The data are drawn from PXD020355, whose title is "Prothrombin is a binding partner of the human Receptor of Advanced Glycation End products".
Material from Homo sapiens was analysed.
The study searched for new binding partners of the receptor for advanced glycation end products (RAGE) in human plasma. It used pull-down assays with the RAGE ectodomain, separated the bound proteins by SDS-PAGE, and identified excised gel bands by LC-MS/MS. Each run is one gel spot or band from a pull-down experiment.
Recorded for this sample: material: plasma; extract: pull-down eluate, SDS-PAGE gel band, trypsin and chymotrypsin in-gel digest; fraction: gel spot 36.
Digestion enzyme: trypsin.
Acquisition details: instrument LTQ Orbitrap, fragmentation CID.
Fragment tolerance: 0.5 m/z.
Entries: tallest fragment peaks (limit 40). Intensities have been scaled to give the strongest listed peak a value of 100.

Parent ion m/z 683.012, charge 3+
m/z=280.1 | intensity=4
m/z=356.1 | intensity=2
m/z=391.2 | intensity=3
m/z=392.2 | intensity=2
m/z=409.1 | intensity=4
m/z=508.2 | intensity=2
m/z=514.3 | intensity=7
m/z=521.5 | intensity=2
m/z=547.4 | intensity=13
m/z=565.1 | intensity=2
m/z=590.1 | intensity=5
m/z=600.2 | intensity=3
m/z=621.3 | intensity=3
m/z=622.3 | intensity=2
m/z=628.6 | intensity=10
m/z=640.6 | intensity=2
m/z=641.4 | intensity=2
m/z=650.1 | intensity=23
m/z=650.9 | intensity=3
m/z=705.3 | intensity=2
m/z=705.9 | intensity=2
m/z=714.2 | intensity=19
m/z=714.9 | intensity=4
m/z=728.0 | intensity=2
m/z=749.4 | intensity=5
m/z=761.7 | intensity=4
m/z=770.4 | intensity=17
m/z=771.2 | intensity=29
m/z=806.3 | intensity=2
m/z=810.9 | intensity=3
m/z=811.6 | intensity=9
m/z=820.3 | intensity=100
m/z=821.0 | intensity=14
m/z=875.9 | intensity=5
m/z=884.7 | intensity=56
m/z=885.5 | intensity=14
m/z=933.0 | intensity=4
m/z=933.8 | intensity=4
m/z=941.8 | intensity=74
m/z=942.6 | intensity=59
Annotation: 280.1 (y_2 +NF), 409.1 (y_3 +E), 508.2 (y_4 +V), 621.3 (y_5 +L), 749.4 (y_6 +Q), 600.2 (b_11²⁺), 650.1 (b_12²⁺ +V), 714.2 (b_13²⁺ +Q), 770.4 (b_14²⁺ +L), 820.3 (b_15²⁺ +V), 547.4 (b_15³⁺), 884.7 (b_16²⁺ +E), 941.8 (b_17²⁺ +N), 810.9 (b_15-H2O²⁺)
Candidate peptides: {"ALSKHQDFNSAVQLVENF": 0.99}
Modifications: none; Formula: C91H139N25O29; Calculated monoisotopic mass: 2046.0171 Da; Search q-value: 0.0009; Taxon: Homo sapiens; Measured neutral mass: 2046.014 Da; Cleavage: one end was not made by the enzyme; Residues the ladder does not order: A1-A11